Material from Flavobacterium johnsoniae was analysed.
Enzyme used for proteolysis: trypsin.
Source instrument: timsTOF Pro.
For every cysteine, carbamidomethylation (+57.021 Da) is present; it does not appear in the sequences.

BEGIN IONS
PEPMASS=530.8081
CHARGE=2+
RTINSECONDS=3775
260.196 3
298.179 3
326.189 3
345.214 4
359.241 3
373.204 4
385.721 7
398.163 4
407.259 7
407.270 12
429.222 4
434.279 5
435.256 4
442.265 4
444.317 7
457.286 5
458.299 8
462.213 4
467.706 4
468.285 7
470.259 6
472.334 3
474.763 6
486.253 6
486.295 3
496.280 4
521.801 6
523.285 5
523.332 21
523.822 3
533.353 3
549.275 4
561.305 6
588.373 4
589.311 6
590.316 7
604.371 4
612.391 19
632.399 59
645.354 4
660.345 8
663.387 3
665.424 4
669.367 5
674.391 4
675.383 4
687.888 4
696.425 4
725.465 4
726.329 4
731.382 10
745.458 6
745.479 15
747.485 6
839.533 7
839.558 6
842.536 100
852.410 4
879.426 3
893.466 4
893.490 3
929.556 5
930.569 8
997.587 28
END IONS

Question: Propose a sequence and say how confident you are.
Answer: MSPITSALLK (0.99)

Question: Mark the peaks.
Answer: 842.536 = y8; 632.399 = y6; 745.479 = y7; 444.317 = y4; 470.259 = PITSA internal; 521.801 = p-18^2+; 929.556 = y9; 429.222 = b4; 260.196 = y2

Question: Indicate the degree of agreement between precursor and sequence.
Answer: The theoretical m/z is 530.8072, which gives an error of +1.7 ppm.